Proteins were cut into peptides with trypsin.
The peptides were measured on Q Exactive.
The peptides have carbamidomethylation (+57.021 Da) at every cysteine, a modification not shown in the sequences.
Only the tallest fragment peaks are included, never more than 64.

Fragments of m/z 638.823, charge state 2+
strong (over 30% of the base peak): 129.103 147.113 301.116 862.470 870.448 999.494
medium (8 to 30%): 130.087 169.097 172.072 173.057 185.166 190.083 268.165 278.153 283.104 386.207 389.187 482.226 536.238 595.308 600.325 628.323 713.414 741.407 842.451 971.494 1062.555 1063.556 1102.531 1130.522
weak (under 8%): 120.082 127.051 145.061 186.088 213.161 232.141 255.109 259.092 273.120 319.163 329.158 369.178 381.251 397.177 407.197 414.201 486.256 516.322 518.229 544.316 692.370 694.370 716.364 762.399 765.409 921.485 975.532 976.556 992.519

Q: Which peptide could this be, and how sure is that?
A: GRDWIIEEMK
Probability correct: 99%

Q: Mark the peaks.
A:
mz,ion
147.113,y1
278.153,y2
407.197,y3
536.238,y4
762.399,y6
329.158,b3
628.323,b5
741.407,b6
870.448,b7
999.494,b8
1130.522,b9
129.103,y1-18
130.087,y1-17
389.187,y3-18
518.229,y4-18
600.325,a5
713.414,a6
842.451,a7
971.494,a8
1102.531,a9

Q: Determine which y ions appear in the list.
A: y1, y2, y3, y4 and y6.

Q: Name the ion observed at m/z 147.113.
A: For m/z 147.113, the assignment is y1: the last residue (K), charge 1+.

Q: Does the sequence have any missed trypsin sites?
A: The peptide has 1, after R2.

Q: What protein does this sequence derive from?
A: NADH-quinone oxidoreductase subunit F (nuoF, Q57DU6), residues 39 to 48.